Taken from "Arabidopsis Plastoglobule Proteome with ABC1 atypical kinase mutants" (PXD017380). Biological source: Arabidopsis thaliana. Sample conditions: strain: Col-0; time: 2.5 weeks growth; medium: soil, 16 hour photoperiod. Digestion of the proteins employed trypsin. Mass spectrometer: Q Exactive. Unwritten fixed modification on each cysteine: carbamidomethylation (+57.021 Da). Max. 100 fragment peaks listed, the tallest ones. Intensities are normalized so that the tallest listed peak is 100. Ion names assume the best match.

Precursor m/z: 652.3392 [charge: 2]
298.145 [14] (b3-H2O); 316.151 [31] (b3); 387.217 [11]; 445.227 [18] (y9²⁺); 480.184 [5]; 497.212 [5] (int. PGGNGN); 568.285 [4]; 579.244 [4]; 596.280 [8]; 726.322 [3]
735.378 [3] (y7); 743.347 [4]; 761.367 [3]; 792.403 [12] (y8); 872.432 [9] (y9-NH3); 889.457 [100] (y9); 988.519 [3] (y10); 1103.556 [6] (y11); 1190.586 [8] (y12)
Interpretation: ISDVPGGNGNVFK (prob. 0.99)
Mods: none; Monoisotopic mass: 1302.6568 Da; Matched intensity: 83%; Backbone bonds with an ion: 6 of 12; Observed mass: 1302.664 Da